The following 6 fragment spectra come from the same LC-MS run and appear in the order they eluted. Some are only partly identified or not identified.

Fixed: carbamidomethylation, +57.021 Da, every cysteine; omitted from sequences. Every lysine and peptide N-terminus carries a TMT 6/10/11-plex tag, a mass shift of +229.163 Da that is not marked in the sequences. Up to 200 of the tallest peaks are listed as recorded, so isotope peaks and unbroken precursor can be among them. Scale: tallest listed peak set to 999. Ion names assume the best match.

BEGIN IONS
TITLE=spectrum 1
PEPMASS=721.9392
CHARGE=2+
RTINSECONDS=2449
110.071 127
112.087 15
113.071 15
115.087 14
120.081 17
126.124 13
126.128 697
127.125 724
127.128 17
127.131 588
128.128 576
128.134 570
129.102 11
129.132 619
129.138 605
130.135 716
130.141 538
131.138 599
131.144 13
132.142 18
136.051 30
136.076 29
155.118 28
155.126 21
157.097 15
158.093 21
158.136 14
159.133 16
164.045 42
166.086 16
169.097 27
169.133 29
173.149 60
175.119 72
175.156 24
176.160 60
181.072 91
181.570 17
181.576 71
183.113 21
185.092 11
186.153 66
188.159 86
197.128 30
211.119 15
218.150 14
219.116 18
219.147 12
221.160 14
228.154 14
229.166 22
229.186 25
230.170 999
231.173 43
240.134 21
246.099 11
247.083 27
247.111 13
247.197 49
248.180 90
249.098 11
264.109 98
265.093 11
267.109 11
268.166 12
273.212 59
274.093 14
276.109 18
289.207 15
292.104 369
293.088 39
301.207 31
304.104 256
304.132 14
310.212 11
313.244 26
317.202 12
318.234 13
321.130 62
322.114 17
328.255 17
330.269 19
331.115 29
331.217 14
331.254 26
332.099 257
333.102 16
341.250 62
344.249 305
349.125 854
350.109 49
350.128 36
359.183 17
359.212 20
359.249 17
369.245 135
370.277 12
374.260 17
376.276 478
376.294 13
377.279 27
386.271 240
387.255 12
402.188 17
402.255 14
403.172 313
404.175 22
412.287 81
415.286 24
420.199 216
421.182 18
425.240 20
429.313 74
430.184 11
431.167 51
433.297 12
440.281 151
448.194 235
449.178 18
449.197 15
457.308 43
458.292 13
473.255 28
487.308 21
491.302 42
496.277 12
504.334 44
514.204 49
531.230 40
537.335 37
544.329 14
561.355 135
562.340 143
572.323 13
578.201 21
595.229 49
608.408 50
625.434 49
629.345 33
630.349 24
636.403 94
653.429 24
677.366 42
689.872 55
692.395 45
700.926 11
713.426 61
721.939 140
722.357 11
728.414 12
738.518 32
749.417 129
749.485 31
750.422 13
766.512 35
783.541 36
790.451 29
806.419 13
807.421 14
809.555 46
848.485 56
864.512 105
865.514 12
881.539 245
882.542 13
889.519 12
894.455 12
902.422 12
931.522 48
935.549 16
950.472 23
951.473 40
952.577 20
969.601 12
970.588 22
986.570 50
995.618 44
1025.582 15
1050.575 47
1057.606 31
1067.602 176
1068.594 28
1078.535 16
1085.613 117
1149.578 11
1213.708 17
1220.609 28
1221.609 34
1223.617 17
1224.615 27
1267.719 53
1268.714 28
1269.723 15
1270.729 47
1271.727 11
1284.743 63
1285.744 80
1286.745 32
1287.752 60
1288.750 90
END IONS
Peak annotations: y1 = 376.28 | y2 = 491.30 | y3 = 562.34 | y4 = 677.37 | y5 = 790.45 | y6 = 889.52 | y7 = 986.57 | y8 = 1057.61 | b1 = 386.27 | b2 = 457.31 | b4 = 653.43 | b5 = 766.51 | b6 = 881.54 | b7 = 952.58 | b8 = 1067.60 | y1-17 = 359.25 | y3-18 = 544.33 | b2-17 = 440.28 | b3-17 = 537.34 | b4-17 = 636.40 | b5-17 = 749.49 | b6-17 = 864.51 | b7-17 = 935.55 | b8-17 = 1050.58 | a2 = 429.31 | a4 = 625.43 | a5 = 738.52 | precursor-17^2 = 713.43 | precursor^2 = 721.94 | internal APV = 268.17 | internal PVI = 310.21 | internal PVID = 425.24 | internal PVIDA = 496.28 | imm R-17 = 112.09 | cleaved tag = 230.17 | reporter = 126.12 | reporter = 126.13 | reporter = 127.13 | reporter = 127.13 | reporter = 127.13 | reporter = 128.13 | reporter = 128.13 | reporter = 129.13 | reporter = 129.14 | reporter = 130.14 | reporter = 130.14 | reporter = 131.14 | reporter = 131.14 | reporter iso1 = 132.14 | cleaved tag iso1 = 231.17 | y1 iso1 = 377.28 | b6-17 iso1 = 865.51 | b6 iso1 = 882.54
Putative peptide: RAPVIDADK
Estimated confidence: near certain, 99%
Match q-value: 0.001
Protein match: Cytoplasmic dynein 1 heavy chain 1 (Dync1h1, Q9JHU4)
Residues the ladder does not order: none

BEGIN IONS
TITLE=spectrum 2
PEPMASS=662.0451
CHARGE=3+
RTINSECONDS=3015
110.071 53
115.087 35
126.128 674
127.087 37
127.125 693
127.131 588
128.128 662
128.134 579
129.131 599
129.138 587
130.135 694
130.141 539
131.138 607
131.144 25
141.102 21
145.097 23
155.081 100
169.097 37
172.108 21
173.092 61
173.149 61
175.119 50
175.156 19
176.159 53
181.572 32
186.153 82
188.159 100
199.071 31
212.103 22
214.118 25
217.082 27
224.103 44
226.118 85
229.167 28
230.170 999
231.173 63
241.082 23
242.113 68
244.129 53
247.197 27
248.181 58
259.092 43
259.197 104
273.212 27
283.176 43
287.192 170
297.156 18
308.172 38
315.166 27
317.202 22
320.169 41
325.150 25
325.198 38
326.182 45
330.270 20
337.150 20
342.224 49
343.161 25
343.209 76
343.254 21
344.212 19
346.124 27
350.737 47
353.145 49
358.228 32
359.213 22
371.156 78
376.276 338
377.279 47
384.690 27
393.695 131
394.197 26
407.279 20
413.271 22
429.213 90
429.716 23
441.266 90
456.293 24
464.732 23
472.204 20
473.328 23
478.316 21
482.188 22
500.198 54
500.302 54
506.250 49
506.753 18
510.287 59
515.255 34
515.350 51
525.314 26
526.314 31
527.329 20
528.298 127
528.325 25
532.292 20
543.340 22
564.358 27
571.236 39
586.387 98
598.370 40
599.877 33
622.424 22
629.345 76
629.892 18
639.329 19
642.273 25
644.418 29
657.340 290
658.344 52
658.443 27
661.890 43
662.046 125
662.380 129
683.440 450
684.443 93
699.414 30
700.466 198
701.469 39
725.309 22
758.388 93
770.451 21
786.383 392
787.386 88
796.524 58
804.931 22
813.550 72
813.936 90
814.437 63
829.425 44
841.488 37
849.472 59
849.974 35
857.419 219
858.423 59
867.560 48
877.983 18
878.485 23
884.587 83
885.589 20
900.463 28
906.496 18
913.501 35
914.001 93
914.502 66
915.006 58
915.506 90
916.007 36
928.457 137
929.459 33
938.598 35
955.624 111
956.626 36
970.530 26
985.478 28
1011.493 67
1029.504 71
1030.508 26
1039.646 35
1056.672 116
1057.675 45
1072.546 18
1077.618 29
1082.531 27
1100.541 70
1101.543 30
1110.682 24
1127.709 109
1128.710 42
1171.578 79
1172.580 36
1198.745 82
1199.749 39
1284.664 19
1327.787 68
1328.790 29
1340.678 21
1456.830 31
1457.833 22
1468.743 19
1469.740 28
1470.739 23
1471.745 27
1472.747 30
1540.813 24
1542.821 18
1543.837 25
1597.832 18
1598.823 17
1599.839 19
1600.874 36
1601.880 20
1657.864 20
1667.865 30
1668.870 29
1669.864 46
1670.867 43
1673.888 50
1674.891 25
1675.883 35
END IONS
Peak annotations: y1 = 376.28 | y4 = 700.47 | y4^2 = 350.74 | y5 = 813.55 | y5^2 = 407.28 | y6 = 884.59 | y7 = 955.62 | y7^2 = 478.32 | y8 = 1056.67 | y9 = 1127.71 | y9^2 = 564.36 | y10 = 1198.75 | y10^2 = 599.88 | y11 = 1327.79 | y12 = 1456.83 | y14 = 1600.87 | y15^2 = 849.47 | b1 = 287.19 | b3 = 441.27 | b4 = 528.30 | b5 = 657.34 | b6 = 786.38 | b7 = 857.42 | b8 = 928.46 | b9 = 1029.50 | b10 = 1100.54 | b11 = 1171.58 | b12 = 1284.66 | b15^2 = 804.93 | y2-17 = 515.35 | y3-17 = 586.39 | y4-17 = 683.44 | y4-17^2 = 342.22 | y5-17 = 796.52 | y6-17 = 867.56 | y7-17 = 938.60 | y8-17 = 1039.65 | y9-17 = 1110.68 | b4-18 = 510.29 | b5-18 = 639.33 | b9-18 = 1011.49 | b10-18 = 1082.53 | a1 = 259.20 | a3 = 413.27 | a4 = 500.30 | a5 = 629.35 | a6 = 758.39 | a7 = 829.43 | a8 = 900.46 | a10 = 1072.55 | precursor^3 = 662.05 | internal PG-28 = 127.09 | internal PA-28 = 141.10 | internal AT-28 = 145.10 | internal PG = 155.08 | internal PA = 169.10 | internal AT = 173.09 | internal SE-18 = 199.07 | internal SE = 217.08 | internal PGS-18 = 224.10 | internal AAT-18 = 226.12 | internal EE-18 = 241.08 | internal PGS = 242.11 | internal AAT = 244.13 | internal EE = 259.09 | internal AATA = 315.17 | internal PAR = 325.20 | internal SEE = 346.12 | internal PGSE = 371.16 | internal PGSEE = 500.20 | internal PGSEEA = 571.24 | cleaved tag = 230.17 | reporter = 126.13 | reporter = 127.13 | reporter = 127.13 | reporter = 128.13 | reporter = 128.13 | reporter = 129.13 | reporter = 129.14 | reporter = 130.14 | reporter = 130.14 | reporter = 131.14 | reporter = 131.14 | cleaved tag iso1 = 231.17 | y1 iso1 = 377.28 | b5 iso1 = 658.34 | precursor^3 iso1 = 662.38 | y4-17 iso1 = 684.44 | y4 iso1 = 701.47 | b6 iso1 = 787.39 | y15^2 iso1 = 849.97 | b7 iso1 = 858.42 | y6 iso1 = 885.59 | b8 iso1 = 929.46 | y7 iso1 = 956.63 | b9 iso1 = 1030.51 | y8 iso1 = 1057.68 | b10 iso1 = 1101.54 | y9 iso1 = 1128.71 | b11 iso1 = 1172.58 | y10 iso1 = 1199.75 | y11 iso1 = 1328.79 | y12 iso1 = 1457.83 | y14 iso1 = 1601.88
Putative peptide: GPGSEEAATAALPARK
Estimated confidence: near certain, 99%
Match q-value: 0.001
Protein match: AP-3 complex subunit beta-2 (Ap3b2, Q9JME5)
Residues the ladder does not order: P13-R15

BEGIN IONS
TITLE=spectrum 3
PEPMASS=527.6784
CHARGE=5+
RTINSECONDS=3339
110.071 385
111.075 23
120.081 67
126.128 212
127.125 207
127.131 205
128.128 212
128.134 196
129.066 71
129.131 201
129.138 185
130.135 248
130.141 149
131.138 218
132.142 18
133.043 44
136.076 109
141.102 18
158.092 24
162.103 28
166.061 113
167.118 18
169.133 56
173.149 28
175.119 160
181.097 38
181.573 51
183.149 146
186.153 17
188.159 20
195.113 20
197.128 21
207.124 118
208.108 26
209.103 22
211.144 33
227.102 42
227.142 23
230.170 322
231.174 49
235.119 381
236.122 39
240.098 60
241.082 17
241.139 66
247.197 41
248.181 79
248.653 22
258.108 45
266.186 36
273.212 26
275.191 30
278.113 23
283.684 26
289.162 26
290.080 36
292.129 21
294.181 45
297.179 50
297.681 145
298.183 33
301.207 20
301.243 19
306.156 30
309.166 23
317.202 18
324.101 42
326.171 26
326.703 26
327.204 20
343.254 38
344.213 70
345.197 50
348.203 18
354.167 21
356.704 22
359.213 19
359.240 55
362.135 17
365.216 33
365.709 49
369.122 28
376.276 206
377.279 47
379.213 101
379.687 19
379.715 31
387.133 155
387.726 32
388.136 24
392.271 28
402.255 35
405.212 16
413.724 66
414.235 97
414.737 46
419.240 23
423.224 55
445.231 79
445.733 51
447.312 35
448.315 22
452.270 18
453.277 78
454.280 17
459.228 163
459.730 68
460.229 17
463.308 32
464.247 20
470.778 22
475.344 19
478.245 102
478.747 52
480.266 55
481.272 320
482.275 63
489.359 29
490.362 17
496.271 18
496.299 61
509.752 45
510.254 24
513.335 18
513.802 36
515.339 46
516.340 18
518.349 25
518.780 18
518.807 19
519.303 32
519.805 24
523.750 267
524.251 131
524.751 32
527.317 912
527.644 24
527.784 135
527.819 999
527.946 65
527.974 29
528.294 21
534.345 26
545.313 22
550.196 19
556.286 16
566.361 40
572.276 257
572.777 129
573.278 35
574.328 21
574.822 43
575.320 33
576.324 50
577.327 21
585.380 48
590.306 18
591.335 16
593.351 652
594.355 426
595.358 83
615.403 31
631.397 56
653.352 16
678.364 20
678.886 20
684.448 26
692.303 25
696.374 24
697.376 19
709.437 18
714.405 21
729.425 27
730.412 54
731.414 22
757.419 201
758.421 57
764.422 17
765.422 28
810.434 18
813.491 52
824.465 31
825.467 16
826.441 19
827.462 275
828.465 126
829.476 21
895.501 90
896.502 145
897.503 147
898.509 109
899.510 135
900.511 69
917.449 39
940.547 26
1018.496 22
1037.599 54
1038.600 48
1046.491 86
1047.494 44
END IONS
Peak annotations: y1 = 175.12 | y3 = 359.24 | y4 = 496.30 | y4^2 = 248.65 | y5 = 593.35 | y5^2 = 297.18 | y6 = 730.41 | y6^2 = 365.71 | y7 = 827.46 | y7^2 = 414.24 | y8 = 940.55 | y8^2 = 470.78 | y9 = 1037.60 | y9^2 = 519.30 | b1 = 344.21 | b2 = 481.27 | b2^2 = 241.14 | b3^2 = 297.68 | b4 = 757.42 | b4^2 = 379.21 | b5 = 917.45 | b5^2 = 459.23 | b6 = 1046.49 | b6^2 = 523.75 | b7^2 = 572.28 | y1-17 = 158.09 | y5-17 = 576.32 | y7-17 = 810.43 | y10-17^2 = 574.82 | b2-17 = 464.25 | a2 = 453.28 | a3 = 566.36 | a4 = 729.43 | a6 = 1018.50 | internal PP-28 = 167.12 | internal PV-28 = 169.13 | internal PL-28 = 183.15 | internal PP = 195.11 | internal PV = 197.13 | internal PH-28 = 207.12 | internal HA = 209.10 | internal PL = 211.14 | internal EP = 227.10 | internal PH = 235.12 | internal EQ-18 = 240.10 | internal EQ = 258.11 | internal CE = 290.08 | internal PPV = 294.18 | internal PHA = 306.16 | internal YC = 324.10 | internal PVE = 326.17 | internal LPH = 348.20 | internal CEP-18 = 369.12 | internal CEP = 387.13 | internal PHAL = 419.24 | internal EPPV = 423.22 | internal YCEP = 550.20 | internal PHPHAL = 653.35 | imm H = 110.07 | imm C(cam) = 133.04 | imm Y = 136.08 | cleaved tag = 230.17 | reporter = 126.13 | reporter = 127.13 | reporter = 127.13 | reporter = 128.13 | reporter = 128.13 | reporter = 129.13 | reporter = 129.14 | reporter = 130.14 | reporter = 130.14 | reporter = 131.14 | imm H iso1 = 111.08 | reporter iso1 = 132.14 | cleaved tag iso1 = 231.17 | internal PH iso1 = 236.12 | b3^2 iso1 = 298.18 | b4^2 iso1 = 379.72 | internal CEP iso1 = 388.14 | y7^2 iso1 = 414.74 | a2 iso1 = 454.28 | b5^2 iso1 = 459.73 | b5^2 iso2 = 460.23 | b2 iso1 = 482.28 | y9^2 iso1 = 519.81 | b6^2 iso1 = 524.25 | b6^2 iso2 = 524.75 | b7^2 iso1 = 572.78 | b7^2 iso2 = 573.28 | y10-17^2 iso1 = 575.32 | y5-17 iso1 = 577.33 | y5 iso1 = 594.36 | y5 iso2 = 595.36 | y6 iso1 = 731.41 | b4 iso1 = 758.42 | y7 iso1 = 828.47 | y7 iso2 = 829.48 | y9 iso1 = 1038.60 | b6 iso1 = 1047.49
Putative peptide: NHLYCEPPVEQPLPHPHALR as its M+1 isotope
Estimated confidence: near certain, 99%
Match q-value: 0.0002
Protein match: Plexin-B1 (Plxnb1, Q8CJH3)
Residues the ladder does not order: P8-Q11, A18-L19

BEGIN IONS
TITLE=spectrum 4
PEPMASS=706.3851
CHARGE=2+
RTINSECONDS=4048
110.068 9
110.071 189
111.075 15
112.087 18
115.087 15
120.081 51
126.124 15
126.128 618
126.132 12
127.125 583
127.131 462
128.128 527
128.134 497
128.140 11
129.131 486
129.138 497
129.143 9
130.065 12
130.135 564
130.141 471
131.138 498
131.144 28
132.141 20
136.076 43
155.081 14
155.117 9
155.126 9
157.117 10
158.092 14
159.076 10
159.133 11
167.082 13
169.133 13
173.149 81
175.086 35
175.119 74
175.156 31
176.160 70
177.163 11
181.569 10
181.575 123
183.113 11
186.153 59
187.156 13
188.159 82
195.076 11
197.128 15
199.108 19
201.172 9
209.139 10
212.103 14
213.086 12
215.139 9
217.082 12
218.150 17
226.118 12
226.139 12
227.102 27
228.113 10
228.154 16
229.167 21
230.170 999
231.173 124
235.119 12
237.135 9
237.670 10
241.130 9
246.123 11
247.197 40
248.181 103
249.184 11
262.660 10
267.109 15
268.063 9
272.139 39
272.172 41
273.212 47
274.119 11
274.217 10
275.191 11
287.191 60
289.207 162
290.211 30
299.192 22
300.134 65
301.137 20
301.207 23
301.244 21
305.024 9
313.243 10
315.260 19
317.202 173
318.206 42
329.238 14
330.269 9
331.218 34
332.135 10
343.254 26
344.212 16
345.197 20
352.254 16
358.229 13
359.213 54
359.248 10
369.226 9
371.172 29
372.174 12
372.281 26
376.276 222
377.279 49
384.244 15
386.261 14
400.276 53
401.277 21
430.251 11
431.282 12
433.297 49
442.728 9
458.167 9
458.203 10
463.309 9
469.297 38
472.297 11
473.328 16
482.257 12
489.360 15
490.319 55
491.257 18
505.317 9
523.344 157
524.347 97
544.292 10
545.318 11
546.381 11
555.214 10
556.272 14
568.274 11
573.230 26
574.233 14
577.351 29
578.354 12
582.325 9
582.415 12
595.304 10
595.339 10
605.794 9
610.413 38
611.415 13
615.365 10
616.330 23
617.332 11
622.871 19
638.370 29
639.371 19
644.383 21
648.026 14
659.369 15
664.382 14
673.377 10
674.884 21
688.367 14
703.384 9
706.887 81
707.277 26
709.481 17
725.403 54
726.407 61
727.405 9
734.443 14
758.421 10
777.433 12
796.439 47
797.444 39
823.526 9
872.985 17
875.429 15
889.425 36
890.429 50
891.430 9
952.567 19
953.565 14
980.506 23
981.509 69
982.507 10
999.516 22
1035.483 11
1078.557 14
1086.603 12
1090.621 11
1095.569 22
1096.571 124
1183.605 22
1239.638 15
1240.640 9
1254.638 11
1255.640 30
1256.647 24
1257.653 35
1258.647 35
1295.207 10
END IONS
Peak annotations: y1 = 376.28 | y2 = 523.34 | y3 = 638.37 | y4 = 725.40 | y5 = 796.44 | y7 = 1095.57 | b1 = 317.20 | b3 = 616.33 | b6 = 889.43 | y1-17 = 359.25 | y6-18 = 980.51 | a1 = 289.21 | a2 = 386.26 | internal PW(ox)A = 371.17 | internal PW(ox)AS = 458.20 | internal PW(ox)ASD = 573.23 | imm F = 120.08 | cleaved tag = 230.17 | reporter = 126.12 | reporter = 126.13 | reporter = 126.13 | reporter = 127.13 | reporter = 127.13 | reporter = 128.13 | reporter = 128.13 | reporter = 128.14 | reporter = 129.13 | reporter = 129.14 | reporter = 129.14 | reporter = 130.14 | reporter = 130.14 | reporter = 131.14 | reporter = 131.14 | reporter iso1 = 132.14 | cleaved tag iso1 = 231.17 | a1 iso1 = 290.21 | b1 iso1 = 318.21 | internal PW(ox)A iso1 = 372.17 | y1 iso1 = 377.28 | y2 iso1 = 524.35 | internal PW(ox)ASD iso1 = 574.23 | b3 iso1 = 617.33 | y3 iso1 = 639.37 | y5 iso1 = 797.44
Putative peptide: SPW(ox)ASDFK
Estimated confidence: likely, 70%
Could also be: something else (long shot, 30%)

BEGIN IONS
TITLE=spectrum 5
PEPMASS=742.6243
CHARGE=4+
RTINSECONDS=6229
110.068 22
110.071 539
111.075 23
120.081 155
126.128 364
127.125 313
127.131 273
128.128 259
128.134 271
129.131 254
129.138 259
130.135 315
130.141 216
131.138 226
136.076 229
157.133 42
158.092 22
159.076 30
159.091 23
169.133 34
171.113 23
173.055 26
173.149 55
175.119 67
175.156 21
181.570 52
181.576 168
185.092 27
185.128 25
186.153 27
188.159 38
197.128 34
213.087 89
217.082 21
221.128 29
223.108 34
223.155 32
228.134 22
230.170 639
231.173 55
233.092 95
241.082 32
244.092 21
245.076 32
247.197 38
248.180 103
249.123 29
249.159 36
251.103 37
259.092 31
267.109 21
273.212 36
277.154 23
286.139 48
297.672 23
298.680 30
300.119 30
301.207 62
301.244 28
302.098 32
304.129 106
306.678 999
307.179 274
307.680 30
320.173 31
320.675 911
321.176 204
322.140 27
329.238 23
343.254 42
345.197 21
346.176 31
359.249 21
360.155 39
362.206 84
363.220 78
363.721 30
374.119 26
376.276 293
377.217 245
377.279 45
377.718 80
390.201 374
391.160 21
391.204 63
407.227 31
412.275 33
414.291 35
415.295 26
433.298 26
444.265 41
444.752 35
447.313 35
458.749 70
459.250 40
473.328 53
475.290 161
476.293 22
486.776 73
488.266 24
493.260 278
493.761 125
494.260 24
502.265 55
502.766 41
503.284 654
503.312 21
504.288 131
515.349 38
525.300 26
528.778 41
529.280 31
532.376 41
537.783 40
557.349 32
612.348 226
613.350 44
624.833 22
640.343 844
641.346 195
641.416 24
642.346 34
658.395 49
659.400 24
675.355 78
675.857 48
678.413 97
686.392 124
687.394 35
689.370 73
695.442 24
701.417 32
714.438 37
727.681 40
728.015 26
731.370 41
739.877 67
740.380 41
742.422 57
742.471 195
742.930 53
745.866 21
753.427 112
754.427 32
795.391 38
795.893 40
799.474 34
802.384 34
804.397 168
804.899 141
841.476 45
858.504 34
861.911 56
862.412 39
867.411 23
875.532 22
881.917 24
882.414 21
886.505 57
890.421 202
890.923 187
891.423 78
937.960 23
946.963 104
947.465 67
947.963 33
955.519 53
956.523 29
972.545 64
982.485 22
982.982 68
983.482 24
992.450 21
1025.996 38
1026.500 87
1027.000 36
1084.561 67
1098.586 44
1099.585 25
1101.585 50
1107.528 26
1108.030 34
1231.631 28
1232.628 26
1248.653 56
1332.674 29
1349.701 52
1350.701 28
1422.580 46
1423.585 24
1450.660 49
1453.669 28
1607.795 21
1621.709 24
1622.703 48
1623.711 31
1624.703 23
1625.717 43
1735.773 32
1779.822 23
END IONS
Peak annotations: y1 = 376.28 | y2 = 532.38 | y3 = 695.44 | y4 = 858.50 | y5 = 972.55 | y5^2 = 486.78 | y6 = 1101.59 | y7 = 1248.65 | y7^2 = 624.83 | y8 = 1349.70 | y8^2 = 675.36 | y9^2 = 739.88 | y10 = 1607.80 | y10^2 = 804.40 | y11^2 = 861.91 | y12 = 1779.82 | y12^2 = 890.42 | y13^2 = 946.96 | y14^2 = 982.49 | y15^2 = 1026.00 | y16^2 = 1107.53 | b1 = 390.20 | b2 = 503.28 | b3 = 640.34 | b3^2 = 320.68 | b4 = 753.43 | b4^2 = 377.22 | b5^2 = 458.75 | b6^2 = 502.27 | b7^2 = 537.78 | y1-17 = 359.25 | y2-17 = 515.35 | y3-17 = 678.41 | y4-17 = 841.48 | y5-17 = 955.52 | y6-17 = 1084.56 | y7-17 = 1231.63 | y8-17 = 1332.67 | y9-17^2 = 731.37 | y10-18^2 = 795.39 | y13-18^2 = 937.96 | b6-18^2 = 493.26 | b7-18^2 = 528.78 | a1 = 362.21 | a2 = 475.29 | a3 = 612.35 | internal AL-28 = 157.13 | internal SA = 159.08 | internal LG = 171.11 | internal GD = 173.06 | internal AL = 185.13 | internal DE-28 = 217.08 | internal TF-28 = 221.13 | internal YS-28 = 223.11 | internal YS-18 = 233.09 | internal EE-18 = 241.08 | internal EN = 244.09 | internal DE = 245.08 | internal TF = 249.12 | internal IY-28 = 249.16 | internal YS = 251.10 | internal EE = 259.09 | internal IY = 277.15 | internal LGD = 286.14 | internal GDE = 302.10 | internal YSA-18 = 304.13 | internal YR = 320.17 | internal YSA = 322.14 | internal DEE = 374.12 | internal FEN = 391.16 | imm H = 110.07 | imm F = 120.08 | imm Y = 136.08 | cleaved tag = 230.17 | reporter = 126.13 | reporter = 127.13 | reporter = 127.13 | reporter = 128.13 | reporter = 128.13 | reporter = 129.13 | reporter = 129.14 | reporter = 130.14 | reporter = 130.14 | reporter = 131.14 | imm H iso1 = 111.08 | cleaved tag iso1 = 231.17 | b3^2 iso1 = 321.18 | y1 iso1 = 377.28 | b4^2 iso1 = 377.72 | b1 iso1 = 391.20 | b5^2 iso1 = 459.25 | a2 iso1 = 476.29 | b6-18^2 iso1 = 493.76 | b6-18^2 iso2 = 494.26 | b6^2 iso1 = 502.77 | b2 iso1 = 504.29 | b7-18^2 iso1 = 529.28 | a3 iso1 = 613.35 | b3 iso1 = 641.35 | b3 iso2 = 642.35 | y8^2 iso1 = 675.86 | y9^2 iso1 = 740.38 | b4 iso1 = 754.43 | y10-18^2 iso1 = 795.89 | y10^2 iso1 = 804.90 | y11^2 iso1 = 862.41 | y12^2 iso1 = 890.92 | y12^2 iso2 = 891.42 | y13^2 iso1 = 947.47 | y13^2 iso2 = 947.96 | y5-17 iso1 = 956.52 | y14^2 iso1 = 982.98 | y14^2 iso2 = 983.48 | y15^2 iso1 = 1026.50 | y15^2 iso2 = 1027.00 | y16^2 iso1 = 1108.03 | y7-17 iso1 = 1232.63 | y8 iso1 = 1350.70
Putative peptide: CLHIYSALGDEETFENYYRK as its M+1 isotope
Estimated confidence: near certain, 99%
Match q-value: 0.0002
Protein match: Exocyst complex component 6 (Exoc6, Q8R313)
Residues the ladder does not order: none

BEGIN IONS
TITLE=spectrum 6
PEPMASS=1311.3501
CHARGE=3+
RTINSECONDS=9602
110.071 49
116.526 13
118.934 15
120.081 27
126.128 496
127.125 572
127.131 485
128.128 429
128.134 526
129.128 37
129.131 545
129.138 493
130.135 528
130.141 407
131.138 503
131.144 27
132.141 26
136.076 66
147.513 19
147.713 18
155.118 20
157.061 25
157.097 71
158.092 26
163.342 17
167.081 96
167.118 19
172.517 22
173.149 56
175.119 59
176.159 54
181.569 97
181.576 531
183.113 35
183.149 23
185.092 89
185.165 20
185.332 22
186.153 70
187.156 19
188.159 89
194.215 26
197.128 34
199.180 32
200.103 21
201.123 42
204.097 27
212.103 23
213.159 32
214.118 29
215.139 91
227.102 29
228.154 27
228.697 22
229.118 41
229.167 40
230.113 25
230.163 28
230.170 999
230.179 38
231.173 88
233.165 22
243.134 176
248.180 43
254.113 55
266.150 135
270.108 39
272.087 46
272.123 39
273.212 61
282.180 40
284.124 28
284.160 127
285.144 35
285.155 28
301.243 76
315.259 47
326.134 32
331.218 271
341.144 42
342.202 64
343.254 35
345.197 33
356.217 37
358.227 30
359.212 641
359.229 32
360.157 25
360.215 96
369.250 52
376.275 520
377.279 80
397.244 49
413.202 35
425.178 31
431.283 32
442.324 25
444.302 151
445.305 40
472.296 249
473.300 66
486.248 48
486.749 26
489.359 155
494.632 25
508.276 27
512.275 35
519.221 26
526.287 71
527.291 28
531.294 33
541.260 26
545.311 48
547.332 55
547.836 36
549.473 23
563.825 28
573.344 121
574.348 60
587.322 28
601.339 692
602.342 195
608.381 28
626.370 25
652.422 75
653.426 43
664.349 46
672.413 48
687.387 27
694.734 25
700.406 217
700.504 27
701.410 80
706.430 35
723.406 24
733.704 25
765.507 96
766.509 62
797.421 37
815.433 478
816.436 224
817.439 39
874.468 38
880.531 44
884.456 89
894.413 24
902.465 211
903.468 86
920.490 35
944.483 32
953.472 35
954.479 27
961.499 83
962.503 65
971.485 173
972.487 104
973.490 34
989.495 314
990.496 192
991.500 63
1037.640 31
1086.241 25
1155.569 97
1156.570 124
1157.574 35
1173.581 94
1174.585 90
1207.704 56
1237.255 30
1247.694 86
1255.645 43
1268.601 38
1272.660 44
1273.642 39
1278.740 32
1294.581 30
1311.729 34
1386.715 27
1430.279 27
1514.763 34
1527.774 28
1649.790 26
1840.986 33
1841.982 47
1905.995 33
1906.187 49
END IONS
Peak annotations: y1 = 376.28 | y2 = 489.36 | y3 = 652.42 | y4 = 765.51 | y5 = 880.53 | y20^2 = 1273.64 | b1 = 359.21 | b2 = 472.30 | b3 = 601.34 | b4 = 700.41 | b5 = 815.43 | b6 = 902.47 | b7 = 989.50 | b9 = 1173.58 | b10 = 1272.66 | b12 = 1514.76 | b5-18 = 797.42 | b6-18 = 884.46 | b7-18 = 971.49 | b9-18 = 1155.57 | a1 = 331.22 | a2 = 444.30 | a3 = 573.34 | a4 = 672.41 | a6 = 874.47 | a7 = 961.50 | internal SP-28 = 157.10 | internal SP-18 = 167.08 | internal SP = 185.09 | internal VL-28 = 185.17 | internal EV-28 = 201.12 | internal TAG-18 = 212.10 | internal VL = 213.16 | internal IE-28 = 215.14 | internal EV = 229.12 | internal TAG = 230.11 | internal IE = 243.13 | internal SSP-18 = 254.11 | internal PSV-18 = 266.15 | internal SSP = 272.12 | internal PSV = 284.16 | internal IEV = 342.20 | internal LEI = 356.22 | internal PSVL = 397.24 | internal PSVLE = 526.29 | imm F = 120.08 | imm Y = 136.08 | cleaved tag = 230.17 | reporter = 126.13 | reporter = 127.13 | reporter = 127.13 | reporter = 128.13 | reporter = 128.13 | reporter = 129.13 | reporter = 129.13 | reporter = 129.14 | reporter = 130.14 | reporter = 130.14 | reporter = 131.14 | reporter = 131.14 | reporter iso1 = 132.14 | cleaved tag iso1 = 231.17 | b1 iso1 = 360.22 | y1 iso1 = 377.28 | a2 iso1 = 445.31 | b2 iso1 = 473.30 | internal PSVLE iso1 = 527.29 | a3 iso1 = 574.35 | b3 iso1 = 602.34 | y3 iso1 = 653.43 | b4 iso1 = 701.41 | y4 iso1 = 766.51 | b5 iso1 = 816.44 | b5 iso2 = 817.44 | b6 iso1 = 903.47 | a7 iso1 = 962.50 | b7-18 iso1 = 972.49 | b7-18 iso2 = 973.49 | b7 iso1 = 990.50 | b7 iso2 = 991.50 | b9-18 iso1 = 1156.57 | b9-18 iso2 = 1157.57 | b9 iso1 = 1174.59
Putative peptide: EIEVDSSPSVLEILDTAGTEQFASM(ox)RDLYIK as its M+1 isotope
Estimated confidence: near certain, 99%
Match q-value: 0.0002
Residues the ladder does not order: P8-S9, I13-R26

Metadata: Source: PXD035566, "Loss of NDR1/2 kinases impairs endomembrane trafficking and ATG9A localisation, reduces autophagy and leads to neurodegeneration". Derived from Mus musculus. Hippocampus lysis, trypsin digestion, TMT 10-plex labelling, pooling, C18 cleanup, sequential TiO2/Fe-NTA phosphoenrichment (flow-through for total proteome), high-pH reversed-phase fractionation; DDA on Orbitrap Eclipse with HCD MS2 or SPS MS3. Recorded for this sample: strain: C57BL/6J background; material: hippocampus; time: postnatal day 20; extract: total proteome (phospho-enrichment flow-through), high-pH reversed-phase fraction; tmt mix: 5 control and 5 Ndr1/2 double knockout hippocampi; fraction: high-pH fraction 4. Peptides were generated by digestion with trypsin. Acquisition: HCD on Orbitrap Eclipse.